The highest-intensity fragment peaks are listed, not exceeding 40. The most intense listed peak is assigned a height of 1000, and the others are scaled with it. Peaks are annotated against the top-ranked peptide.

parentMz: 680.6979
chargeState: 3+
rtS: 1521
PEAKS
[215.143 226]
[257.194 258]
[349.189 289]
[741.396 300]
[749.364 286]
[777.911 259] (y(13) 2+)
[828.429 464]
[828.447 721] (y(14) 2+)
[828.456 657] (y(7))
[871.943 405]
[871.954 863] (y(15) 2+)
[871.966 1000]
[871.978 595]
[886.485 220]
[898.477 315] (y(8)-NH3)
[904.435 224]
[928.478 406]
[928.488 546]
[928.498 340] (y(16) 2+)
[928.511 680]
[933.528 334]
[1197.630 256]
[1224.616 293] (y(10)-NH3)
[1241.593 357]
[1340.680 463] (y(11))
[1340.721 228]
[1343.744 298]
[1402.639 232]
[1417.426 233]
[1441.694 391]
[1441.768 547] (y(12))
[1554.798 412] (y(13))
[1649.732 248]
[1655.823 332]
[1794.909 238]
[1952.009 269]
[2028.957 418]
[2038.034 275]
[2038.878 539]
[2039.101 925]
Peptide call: SPLSTLTVYYSPETIGRR
Match probability: 0.90
Also possible: nothing close
Formula: C91H146N24O29 | Matched intensity: 30% | Protein match: B-cell receptor CD22 (CD22, P20273) | Location: 670-687

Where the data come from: The sample was taken from Homo sapiens. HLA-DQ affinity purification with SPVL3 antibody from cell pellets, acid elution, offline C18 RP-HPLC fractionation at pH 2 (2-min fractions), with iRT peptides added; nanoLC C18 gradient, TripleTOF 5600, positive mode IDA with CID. The peptides were analyzed without enzymatic digestion. Spectra from TripleTOF 5600.